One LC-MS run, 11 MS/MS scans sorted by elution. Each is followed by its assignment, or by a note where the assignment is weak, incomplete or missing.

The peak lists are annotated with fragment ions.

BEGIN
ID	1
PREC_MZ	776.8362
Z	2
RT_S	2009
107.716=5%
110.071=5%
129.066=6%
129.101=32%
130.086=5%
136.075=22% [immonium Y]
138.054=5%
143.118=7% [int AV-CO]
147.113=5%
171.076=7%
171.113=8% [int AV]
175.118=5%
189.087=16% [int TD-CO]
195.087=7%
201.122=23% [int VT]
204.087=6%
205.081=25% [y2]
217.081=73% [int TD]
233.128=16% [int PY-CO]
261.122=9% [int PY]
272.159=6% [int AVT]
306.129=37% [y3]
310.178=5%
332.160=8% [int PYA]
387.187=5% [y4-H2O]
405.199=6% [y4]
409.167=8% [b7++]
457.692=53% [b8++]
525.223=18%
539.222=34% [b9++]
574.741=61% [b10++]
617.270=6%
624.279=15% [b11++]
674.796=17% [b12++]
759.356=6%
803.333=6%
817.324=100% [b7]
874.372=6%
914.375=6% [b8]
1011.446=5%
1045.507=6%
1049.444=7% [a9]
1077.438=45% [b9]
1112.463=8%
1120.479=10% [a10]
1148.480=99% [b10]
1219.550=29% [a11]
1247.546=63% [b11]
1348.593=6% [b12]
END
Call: RPSSNC(+57.02)DPYAVTDA
Confidence in the match: 90%
Alternatives: nothing close
Precursor mass error: -2.9 ppm
Measured neutral mass: 1551.658 Da

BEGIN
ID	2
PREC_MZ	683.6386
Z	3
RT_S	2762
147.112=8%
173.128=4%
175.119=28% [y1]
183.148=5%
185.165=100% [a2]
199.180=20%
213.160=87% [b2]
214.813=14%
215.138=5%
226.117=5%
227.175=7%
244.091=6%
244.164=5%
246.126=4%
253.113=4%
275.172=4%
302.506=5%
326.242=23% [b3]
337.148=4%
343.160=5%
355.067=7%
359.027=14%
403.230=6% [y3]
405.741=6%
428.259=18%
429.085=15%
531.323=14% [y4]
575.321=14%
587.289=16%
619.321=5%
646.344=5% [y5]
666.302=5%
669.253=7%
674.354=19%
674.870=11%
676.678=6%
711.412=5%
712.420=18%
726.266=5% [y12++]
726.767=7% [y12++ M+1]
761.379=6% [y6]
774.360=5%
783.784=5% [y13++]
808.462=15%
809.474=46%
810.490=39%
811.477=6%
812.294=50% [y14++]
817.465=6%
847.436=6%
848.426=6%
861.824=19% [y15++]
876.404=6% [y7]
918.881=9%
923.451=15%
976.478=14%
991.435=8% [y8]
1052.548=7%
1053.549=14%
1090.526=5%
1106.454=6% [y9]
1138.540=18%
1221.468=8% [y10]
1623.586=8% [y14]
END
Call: LVLVGDDDDDDDDDKVER as its M+1 isotope
Confidence in the match: 99%
Alternatives: nothing close
Measured neutral mass: 2047.894 Da (M+1 peak)

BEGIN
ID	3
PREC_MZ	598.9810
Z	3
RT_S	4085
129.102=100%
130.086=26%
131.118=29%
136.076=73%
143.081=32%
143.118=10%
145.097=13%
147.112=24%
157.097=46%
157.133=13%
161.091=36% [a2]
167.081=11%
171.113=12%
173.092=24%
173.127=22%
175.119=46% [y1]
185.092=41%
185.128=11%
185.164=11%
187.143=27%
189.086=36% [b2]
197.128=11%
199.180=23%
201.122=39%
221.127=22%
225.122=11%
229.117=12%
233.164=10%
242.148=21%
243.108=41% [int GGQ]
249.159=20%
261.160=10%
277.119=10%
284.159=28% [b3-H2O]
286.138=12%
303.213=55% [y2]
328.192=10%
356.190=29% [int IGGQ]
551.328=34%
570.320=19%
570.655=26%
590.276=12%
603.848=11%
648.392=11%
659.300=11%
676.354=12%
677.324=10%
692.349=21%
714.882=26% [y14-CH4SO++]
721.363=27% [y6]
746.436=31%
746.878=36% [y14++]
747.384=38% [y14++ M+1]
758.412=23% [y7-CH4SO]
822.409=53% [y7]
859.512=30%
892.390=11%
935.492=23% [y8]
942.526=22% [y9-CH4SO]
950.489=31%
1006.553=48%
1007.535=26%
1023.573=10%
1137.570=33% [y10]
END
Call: STIGGQIMALTGM(+15.99)VDKR as its M+1 isotope
Confidence in the match: 99%
Alternatives: nothing close
Measured neutral mass: 1793.921 Da (M+1 peak)

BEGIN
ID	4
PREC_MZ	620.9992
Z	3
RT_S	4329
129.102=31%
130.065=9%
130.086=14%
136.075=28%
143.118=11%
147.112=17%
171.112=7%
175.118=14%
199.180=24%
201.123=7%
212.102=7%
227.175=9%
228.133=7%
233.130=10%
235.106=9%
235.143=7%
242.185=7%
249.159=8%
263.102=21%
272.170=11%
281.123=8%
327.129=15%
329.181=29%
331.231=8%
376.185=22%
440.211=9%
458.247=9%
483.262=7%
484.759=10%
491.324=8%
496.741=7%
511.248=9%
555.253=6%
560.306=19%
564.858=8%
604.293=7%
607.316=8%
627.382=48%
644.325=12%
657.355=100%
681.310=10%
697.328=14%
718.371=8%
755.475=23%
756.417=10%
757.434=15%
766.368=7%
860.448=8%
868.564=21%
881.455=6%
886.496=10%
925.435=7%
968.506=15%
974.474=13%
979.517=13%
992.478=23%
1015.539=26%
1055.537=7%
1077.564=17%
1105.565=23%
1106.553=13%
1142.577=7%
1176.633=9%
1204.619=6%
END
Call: unassigned
Measured neutral mass: 1859.976 Da

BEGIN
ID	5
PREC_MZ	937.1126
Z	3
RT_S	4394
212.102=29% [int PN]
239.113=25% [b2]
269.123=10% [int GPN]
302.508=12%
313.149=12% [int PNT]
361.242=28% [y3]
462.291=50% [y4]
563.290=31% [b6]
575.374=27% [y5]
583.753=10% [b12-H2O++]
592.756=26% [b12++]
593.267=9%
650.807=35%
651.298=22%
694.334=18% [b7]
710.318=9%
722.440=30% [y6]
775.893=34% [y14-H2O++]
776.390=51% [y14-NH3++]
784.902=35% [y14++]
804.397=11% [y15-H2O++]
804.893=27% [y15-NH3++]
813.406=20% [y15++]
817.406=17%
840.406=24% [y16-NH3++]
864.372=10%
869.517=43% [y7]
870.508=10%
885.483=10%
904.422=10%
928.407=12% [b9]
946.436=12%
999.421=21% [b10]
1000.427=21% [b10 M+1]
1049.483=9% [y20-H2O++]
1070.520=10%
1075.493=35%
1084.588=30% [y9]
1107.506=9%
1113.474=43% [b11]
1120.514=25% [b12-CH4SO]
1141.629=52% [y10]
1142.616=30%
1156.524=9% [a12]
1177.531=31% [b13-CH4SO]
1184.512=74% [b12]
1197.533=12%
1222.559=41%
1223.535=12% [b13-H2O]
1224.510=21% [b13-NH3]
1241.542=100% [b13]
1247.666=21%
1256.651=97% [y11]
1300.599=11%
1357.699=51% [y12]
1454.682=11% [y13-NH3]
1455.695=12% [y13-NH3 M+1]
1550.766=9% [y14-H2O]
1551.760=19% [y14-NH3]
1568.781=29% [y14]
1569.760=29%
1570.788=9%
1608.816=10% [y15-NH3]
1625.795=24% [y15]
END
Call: HTGPGIMSM(+15.99)ANAGPNTN(+0.98)GSQFFITTIK
Confidence in the match: 70%
Alternatives: HTGPGIM(+15.99)SMANAGPNTN(+0.98)GSQFFITTIK (confidence 30%)
The doubt is over which residue is modified.
Measured neutral mass: 2808.316 Da

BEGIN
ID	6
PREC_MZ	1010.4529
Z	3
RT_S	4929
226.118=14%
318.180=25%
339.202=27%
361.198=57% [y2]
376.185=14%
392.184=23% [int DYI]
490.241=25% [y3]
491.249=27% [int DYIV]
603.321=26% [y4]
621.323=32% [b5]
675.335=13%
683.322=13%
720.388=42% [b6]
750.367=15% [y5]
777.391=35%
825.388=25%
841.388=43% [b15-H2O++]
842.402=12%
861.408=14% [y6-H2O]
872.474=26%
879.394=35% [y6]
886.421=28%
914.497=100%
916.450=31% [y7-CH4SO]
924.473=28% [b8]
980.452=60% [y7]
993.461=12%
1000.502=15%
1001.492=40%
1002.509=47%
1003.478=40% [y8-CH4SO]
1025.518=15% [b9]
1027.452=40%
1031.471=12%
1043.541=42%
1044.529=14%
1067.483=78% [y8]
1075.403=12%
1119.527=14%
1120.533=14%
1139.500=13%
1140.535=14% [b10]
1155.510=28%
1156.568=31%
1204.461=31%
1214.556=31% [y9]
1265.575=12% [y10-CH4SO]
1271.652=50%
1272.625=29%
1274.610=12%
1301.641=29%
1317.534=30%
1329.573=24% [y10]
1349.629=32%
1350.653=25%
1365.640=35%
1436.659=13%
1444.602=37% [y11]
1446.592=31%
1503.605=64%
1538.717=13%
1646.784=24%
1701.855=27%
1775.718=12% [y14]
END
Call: TKDYIVGFTDLGNC(+57.02)DDFSTEM(+15.99)LEWR as its M+1 isotope
Confidence in the match: 98%
Alternatives: nothing close
Measured neutral mass: 3028.337 Da (M+1 peak)

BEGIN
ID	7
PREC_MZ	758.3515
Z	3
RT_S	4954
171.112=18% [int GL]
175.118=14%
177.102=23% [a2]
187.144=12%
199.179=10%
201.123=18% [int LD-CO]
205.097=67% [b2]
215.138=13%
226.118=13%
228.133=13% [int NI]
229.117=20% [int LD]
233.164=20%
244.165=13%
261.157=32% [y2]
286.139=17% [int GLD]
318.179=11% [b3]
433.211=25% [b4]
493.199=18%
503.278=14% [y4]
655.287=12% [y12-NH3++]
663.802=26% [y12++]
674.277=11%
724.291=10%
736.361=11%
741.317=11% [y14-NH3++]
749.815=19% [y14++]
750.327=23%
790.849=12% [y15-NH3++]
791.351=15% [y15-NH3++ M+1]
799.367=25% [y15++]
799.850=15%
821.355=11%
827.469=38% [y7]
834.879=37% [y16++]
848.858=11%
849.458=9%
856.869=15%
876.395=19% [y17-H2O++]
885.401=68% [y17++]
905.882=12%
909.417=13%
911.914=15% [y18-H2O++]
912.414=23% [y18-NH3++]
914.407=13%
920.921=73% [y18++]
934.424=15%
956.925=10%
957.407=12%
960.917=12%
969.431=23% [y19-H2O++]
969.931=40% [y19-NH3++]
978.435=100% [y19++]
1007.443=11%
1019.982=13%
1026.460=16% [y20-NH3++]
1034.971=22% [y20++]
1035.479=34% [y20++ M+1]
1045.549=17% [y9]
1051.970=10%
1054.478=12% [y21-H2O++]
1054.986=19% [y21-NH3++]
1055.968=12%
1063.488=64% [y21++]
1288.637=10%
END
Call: FGLDATAVGDEGGFAPNILENK, carrying a calcium ion in place of two protons (+37.947 Da) at an undetermined site
Confidence in the match: 90%
Alternatives: nothing close
Measured neutral mass: 2272.033 Da

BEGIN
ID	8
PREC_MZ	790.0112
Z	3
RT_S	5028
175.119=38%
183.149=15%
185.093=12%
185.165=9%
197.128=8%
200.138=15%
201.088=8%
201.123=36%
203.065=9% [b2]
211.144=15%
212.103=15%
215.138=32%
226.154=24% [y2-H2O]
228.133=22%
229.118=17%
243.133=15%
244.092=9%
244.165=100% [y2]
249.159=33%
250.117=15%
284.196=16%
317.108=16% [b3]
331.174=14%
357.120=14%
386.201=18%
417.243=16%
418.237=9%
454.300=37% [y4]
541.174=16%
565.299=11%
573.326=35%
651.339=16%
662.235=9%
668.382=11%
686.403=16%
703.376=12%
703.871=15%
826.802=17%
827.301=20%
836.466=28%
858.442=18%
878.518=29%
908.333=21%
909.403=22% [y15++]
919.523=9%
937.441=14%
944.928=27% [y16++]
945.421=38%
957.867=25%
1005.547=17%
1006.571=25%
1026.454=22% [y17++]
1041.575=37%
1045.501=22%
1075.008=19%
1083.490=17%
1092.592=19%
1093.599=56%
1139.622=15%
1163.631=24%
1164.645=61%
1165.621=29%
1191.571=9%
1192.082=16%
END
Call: SDNYATEFDLEAEEYVPLPK, carrying a calcium ion in place of two protons (+37.947 Da) at an undetermined site
Confidence in the match: 40%
Alternatives: something else (confidence 60%)
Measured neutral mass: 2367.012 Da

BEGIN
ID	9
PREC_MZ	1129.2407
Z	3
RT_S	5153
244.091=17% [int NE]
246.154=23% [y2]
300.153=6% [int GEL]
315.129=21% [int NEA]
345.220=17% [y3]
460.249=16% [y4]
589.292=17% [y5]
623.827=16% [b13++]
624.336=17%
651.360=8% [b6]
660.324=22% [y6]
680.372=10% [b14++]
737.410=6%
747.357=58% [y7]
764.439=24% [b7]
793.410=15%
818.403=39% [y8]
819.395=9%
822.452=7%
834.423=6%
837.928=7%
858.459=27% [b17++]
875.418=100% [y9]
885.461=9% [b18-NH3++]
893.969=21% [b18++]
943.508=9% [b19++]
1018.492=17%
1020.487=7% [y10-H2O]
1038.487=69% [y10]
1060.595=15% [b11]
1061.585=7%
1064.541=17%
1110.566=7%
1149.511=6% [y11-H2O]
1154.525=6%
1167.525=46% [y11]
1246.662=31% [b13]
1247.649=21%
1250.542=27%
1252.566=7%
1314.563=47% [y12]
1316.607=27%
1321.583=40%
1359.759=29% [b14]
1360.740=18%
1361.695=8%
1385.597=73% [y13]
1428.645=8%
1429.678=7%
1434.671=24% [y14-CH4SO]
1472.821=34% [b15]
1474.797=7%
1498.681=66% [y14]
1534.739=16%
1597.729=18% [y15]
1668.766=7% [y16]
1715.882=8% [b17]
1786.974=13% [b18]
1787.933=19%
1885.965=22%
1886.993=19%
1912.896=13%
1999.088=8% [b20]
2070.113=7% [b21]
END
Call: ILGVHMIGPAAGELINEAVLAM(+15.99)EYGASAEDVAR as its M+2 isotope
Confidence in the match: 99%
Alternatives: nothing close
Measured neutral mass: 3384.700 Da (M+2 peak)

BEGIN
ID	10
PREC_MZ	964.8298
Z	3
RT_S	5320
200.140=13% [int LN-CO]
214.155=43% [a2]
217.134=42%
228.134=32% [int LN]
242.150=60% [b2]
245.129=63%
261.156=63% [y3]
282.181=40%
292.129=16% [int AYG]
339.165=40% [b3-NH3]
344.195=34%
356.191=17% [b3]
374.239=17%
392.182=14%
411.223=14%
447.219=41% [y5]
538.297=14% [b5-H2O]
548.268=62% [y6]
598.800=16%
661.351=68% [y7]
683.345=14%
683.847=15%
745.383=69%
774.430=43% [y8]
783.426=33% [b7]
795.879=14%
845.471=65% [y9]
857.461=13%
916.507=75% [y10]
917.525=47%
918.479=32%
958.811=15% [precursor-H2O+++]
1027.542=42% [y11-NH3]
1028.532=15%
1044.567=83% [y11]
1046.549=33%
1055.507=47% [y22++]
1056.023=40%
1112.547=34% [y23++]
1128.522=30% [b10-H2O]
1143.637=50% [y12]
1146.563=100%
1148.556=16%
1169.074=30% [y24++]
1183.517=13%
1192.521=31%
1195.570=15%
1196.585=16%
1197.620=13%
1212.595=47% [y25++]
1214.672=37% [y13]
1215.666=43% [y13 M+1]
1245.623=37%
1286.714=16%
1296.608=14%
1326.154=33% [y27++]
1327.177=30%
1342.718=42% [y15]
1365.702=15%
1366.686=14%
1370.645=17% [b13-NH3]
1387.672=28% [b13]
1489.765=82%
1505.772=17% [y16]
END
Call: QLNLSINPDEAVAYGAAVQAAILTGEGGK with a sodium ion in place of a proton (+21.982 Da); the site is not settled
Confidence in the match: 90%
Alternatives: nothing close
Measured neutral mass: 2891.468 Da

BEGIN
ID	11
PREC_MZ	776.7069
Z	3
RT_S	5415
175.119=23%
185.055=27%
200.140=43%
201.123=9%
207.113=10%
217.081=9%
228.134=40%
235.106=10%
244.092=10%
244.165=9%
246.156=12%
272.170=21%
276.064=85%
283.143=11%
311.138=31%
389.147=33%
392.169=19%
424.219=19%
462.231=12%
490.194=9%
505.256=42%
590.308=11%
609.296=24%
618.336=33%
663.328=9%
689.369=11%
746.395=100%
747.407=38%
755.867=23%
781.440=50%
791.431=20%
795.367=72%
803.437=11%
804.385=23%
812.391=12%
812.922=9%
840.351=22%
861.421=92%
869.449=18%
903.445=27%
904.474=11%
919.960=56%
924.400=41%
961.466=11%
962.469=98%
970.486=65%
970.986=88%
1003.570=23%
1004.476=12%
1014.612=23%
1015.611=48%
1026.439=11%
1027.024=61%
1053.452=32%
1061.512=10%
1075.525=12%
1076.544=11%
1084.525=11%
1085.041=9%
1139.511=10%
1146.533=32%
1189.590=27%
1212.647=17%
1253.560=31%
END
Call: unidentified
Measured neutral mass: 2327.099 Da

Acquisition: The biological material was derived from Nasonia vitripennis. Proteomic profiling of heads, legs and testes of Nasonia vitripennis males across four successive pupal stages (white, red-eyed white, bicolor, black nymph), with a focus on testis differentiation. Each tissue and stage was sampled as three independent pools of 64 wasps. Digestion of the proteins employed trypsin. Mass spectrometer: Q Exactive HF.